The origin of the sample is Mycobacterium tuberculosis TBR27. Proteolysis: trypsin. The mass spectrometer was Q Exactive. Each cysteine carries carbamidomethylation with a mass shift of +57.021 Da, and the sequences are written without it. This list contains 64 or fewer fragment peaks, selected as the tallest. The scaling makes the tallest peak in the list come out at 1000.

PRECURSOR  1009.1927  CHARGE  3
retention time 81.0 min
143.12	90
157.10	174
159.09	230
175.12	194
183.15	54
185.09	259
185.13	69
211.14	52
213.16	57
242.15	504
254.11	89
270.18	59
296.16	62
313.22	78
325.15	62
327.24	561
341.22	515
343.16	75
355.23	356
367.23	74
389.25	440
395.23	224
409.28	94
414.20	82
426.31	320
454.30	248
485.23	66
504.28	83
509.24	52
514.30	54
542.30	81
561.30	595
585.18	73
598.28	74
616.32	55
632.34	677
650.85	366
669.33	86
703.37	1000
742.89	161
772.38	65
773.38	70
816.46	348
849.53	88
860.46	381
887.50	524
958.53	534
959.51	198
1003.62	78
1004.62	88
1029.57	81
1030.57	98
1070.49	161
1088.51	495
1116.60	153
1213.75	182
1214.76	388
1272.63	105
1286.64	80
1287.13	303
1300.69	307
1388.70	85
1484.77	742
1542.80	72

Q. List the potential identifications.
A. LAGIVPPTVFSGSWEPSPSSAAALAAGDTLR - 0.99

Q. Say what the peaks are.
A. y1 at 175.12, y3 at 389.25, y4 at 504.28, y5 at 561.30, y6 at 632.34, y7 at 703.37, y8 at 816.46, y9 at 887.50, y10 at 958.53, y11 at 1029.57, y12 at 1116.60, y14 at 1300.69, y14²⁺ at 650.85, y16 at 1484.77, y16²⁺ at 742.89, y26²⁺ at 1286.64, b2 at 185.13, b3 at 242.15, b4 at 355.23, b5 at 454.30, a4 at 327.24, a5 at 426.31, int. PS-CO at 157.10, int. PS at 185.09, int. IV at 213.16, int. GIV at 270.18, int. PPT at 296.16, int. AGIV at 341.22, int. PSSA at 343.16, int. GIVP at 367.23, int. VPPT at 395.23, int. PSSAA at 414.20, int. PSSAAA at 485.23, int. PPTVF at 542.30, W immonium at 159.09, y11 iso1 at 1030.57

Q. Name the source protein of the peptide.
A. Uncharacterized protein Rv2047c (Rv2047c, P9WIH5), residues 707 to 737.

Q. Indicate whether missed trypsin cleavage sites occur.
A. No.